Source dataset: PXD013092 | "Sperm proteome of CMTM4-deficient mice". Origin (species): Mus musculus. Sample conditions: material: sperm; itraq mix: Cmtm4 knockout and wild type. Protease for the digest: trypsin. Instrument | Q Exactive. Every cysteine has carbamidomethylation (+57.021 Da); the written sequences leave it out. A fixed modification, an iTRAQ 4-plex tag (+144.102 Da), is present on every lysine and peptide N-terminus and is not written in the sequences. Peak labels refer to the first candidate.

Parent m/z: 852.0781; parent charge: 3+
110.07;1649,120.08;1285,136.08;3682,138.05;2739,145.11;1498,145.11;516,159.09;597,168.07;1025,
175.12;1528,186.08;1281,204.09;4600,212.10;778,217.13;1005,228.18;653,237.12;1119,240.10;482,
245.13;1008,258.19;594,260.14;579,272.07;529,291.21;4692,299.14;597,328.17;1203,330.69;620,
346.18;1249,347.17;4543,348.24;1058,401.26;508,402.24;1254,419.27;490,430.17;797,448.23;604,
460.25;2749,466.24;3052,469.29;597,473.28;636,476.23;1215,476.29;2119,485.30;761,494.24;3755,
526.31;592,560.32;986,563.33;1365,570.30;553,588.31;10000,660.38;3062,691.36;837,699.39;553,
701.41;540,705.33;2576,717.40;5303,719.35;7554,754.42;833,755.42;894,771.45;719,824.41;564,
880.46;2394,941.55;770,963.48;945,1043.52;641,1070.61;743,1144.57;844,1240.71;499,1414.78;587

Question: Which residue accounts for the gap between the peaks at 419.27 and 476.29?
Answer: The gap comes to 57.02. The residue that fits is glycine (G), residue mass 57.02.

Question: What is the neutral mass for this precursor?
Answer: Mass (neutral) 2553.212 Da, computed as (m/z − 1.00728) × 3.

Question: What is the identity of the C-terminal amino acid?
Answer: K, that is, lysine.

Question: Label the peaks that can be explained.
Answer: 291.21 is y1+ | 419.27 is y2+ | 476.29 is y3+ | 563.33 is y4+ | 660.38 is y5+ | 330.69 is y5++ | 717.40 is y6+ | 880.46 is y7+ | 1043.52 is y8+ | 1144.57 is y9+ | 347.17 is b2+ | 460.25 is b3+ | 588.31 is b4+ | 719.35 is b5+ | 963.48 is b7+ | 401.26 is y2-H2O+ | 402.24 is y2-NH3+ | 699.39 is y6-H2O+ | 570.30 is b4-H2O+ | 560.32 is a4+ | 691.36 is a5+ | 217.13 is PF-CO internal | 245.13 is PF internal | 328.17 is PFT-H2O internal | 346.18 is PFT internal | 120.08 is imm(F) | 136.08 is imm(Y) | 145.11 is intact tag

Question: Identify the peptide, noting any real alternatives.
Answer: SDIQMPFTCSVTYYGPSGQK
Match confidence: 99%

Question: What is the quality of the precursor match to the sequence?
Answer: The calculated m/z is 852.0781, so the error is +0.1 ppm.

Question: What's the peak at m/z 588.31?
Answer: It is b4+ at m/z 588.31: the first 4 residues (SDIQ), charge 1+.